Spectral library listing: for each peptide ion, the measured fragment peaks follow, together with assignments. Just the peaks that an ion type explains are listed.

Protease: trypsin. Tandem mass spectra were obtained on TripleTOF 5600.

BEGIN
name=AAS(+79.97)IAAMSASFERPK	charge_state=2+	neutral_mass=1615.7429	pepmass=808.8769
mz=212.099 int=3 [b3-H3PO4]
mz=325.189 int=6 [b4-H3PO4]
mz=396.223 int=6 [b5-H3PO4]
mz=400.267 int=3 [y3]
mz=467.260 int=5 [b6-H3PO4]
mz=529.309 int=1 [y4]
mz=597.808 int=1 [y11^2]
mz=598.298 int=2 [b7-H3PO4]
mz=654.339 int=2 [y12^2]
mz=676.380 int=3 [y5]
mz=688.851 int=2 [y13-H3PO4^2]
mz=759.891 int=33 [prec-H3PO4^2]
mz=763.414 int=4 [y6]
mz=834.444 int=7 [y7]
mz=903.463 int=1 [y8-H2O]
mz=921.482 int=11 [y8]
mz=1052.518 int=13 [y9]
mz=1106.547 int=1 [y10-NH3]
mz=1123.552 int=14 [y10]
mz=1177.562 int=2 [y11-NH3]
mz=1194.589 int=14 [y11]
mz=1616.750 int=100 [prec]
END
Chance of being right: 99%

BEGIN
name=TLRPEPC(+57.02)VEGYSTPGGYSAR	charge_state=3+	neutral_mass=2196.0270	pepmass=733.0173
mz=136.075 int=15 [Y immonium]
mz=187.069 int=3 [int(EG)]
mz=371.246 int=3 [b3]
mz=553.283 int=5 [y5]
mz=570.273 int=8 [b10^2]
mz=597.334 int=19 [b5]
mz=610.291 int=16 [y6]
mz=651.805 int=7 [b11^2]
mz=707.347 int=100 [y7]
mz=736.856 int=15 [b13-H2O^2]
mz=745.842 int=11 [b13^2]
mz=808.399 int=15 [y8]
mz=854.422 int=18 [b7]
mz=895.424 int=28 [y9]
mz=953.489 int=10 [b8]
mz=1082.524 int=21 [b9]
mz=1139.542 int=28 [b10]
mz=1226.548 int=3 [y12-H2O]
mz=1244.540 int=11 [y12]
END
Chance of being right: 99%

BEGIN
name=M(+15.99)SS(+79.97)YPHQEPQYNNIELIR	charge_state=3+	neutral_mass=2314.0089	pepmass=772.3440
mz=175.117 int=5 [y1]
mz=207.080 int=3 [a2]
mz=226.119 int=7 [int(PQ)]
mz=235.072 int=4 [b2]
mz=304.096 int=3 [b3-H3PO4]
mz=342.175 int=3 [int(NNI)]
mz=401.288 int=6 [y3]
mz=402.081 int=4 [b3]
mz=467.164 int=4 [b4-H3PO4]
mz=530.325 int=19 [y4]
mz=630.336 int=11 [y10^2]
mz=641.232 int=4 [b10^2]
mz=643.414 int=12 [y5]
mz=757.457 int=14 [y6]
mz=854.474 int=4 [y7-NH3]
mz=871.499 int=25 [y7]
mz=875.943 int=7 [y14^2]
mz=957.472 int=3 [y15^2]
mz=958.391 int=4 [b8-H3PO4]
mz=991.990 int=6 [y16-H3PO4^2]
mz=1017.547 int=4 [y8-NH3]
mz=1034.567 int=28 [y8]
mz=1035.503 int=4 [y17-H3PO4^2]
mz=1056.348 int=12 [b8]
mz=1145.596 int=4 [y9-NH3]
mz=1162.636 int=8 [y9]
mz=1242.640 int=3 [y10-NH3]
mz=1259.671 int=21 [y10]
mz=1388.730 int=6 [y11]
mz=1516.774 int=4 [y12]
mz=2080.967 int=3 [y16]
mz=2315.028 int=100 [prec]
END
Chance of being right: 98%